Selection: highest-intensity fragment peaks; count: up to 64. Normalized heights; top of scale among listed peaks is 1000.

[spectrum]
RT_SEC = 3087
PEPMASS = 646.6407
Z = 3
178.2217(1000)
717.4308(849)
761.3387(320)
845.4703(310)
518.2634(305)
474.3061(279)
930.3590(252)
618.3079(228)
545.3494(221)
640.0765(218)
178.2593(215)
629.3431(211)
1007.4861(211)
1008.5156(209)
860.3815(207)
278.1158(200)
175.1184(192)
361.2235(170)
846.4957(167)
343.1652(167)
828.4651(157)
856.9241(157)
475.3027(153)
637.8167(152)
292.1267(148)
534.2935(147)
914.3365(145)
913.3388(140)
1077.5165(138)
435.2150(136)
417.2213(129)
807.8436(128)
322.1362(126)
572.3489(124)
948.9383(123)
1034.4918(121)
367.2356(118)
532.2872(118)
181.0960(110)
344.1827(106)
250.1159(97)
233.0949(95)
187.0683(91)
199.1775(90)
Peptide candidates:
1. YNFDDFGAYQATALSVR - 99%
Modifications: none
Calculated mass: 1936.8955 Da
Error: +2.4 ppm
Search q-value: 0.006
Order not fixed by the main ion series: Y1-N2, F3-A8, A11-T12, S15-V16
Assigned peaks:
ion	m/z
y1	175.1184
y3	361.2235
y4	474.3061
y5	545.3494
y7	717.4308
y8	845.4703
b2	278.1158
b8	930.3590
y8-NH3	828.4651
b8-NH3	913.3388
a2	250.1159
b8-NH3 13C	914.3365

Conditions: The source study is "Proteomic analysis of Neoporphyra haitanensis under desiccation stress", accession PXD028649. The biological source of the sample is Pyropia haitanensis. The study asks how the intertidal red alga Neoporphyra haitanensis responds at the protein level to desiccation and rehydration cycling. Thalli were air-dried to set relative water contents and then rehydrated. These runs compare fully hydrated thalli with thalli dried to 5% relative water content, using label-free proteomics. Conditions of this sample: material: thalli; treatment: desiccation to 5% relative water content. Proteins were digested with trypsin. Precursors were fragmented using HCD; instrument: Orbitrap Fusion Lumos.